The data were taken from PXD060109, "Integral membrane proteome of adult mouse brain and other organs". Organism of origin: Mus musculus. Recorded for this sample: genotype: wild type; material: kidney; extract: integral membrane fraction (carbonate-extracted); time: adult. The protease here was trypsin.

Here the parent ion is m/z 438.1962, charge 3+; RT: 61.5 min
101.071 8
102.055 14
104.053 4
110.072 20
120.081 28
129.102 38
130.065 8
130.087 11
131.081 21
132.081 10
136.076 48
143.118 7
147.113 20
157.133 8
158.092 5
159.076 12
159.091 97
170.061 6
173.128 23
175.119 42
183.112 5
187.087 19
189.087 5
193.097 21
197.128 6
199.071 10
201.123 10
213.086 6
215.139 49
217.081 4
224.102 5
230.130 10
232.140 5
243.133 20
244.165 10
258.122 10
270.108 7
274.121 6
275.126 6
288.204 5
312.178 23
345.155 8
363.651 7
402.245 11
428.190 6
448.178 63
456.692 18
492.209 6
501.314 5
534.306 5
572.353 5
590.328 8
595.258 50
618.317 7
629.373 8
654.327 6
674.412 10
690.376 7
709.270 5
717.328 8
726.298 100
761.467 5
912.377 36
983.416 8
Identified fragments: immonium E = 102.055; immonium M = 104.053; immonium H = 110.072; internal SA-CO = 131.081; y1-NH3 = 158.092; internal SA = 159.076; immonium W = 159.091; y1 = 175.119; internal ES-CO = 189.087; internal ES-H2O = 199.071; a2 = 215.139; internal ES = 217.081; internal AW-CO = 230.130; b2 = 243.133; internal AW = 258.122; y2 = 312.178; internal SAW = 345.155; y6++ = 363.651; y7-NH3++ = 448.178; y7++ = 456.692; y8++ = 492.209; y5 = 595.258; y6-NH3 = 709.270; y6 = 726.298; y7 = 912.377; y8 = 983.416
First choice: IESAWMN(-nh3)GEHR
Posterior probability: 0.70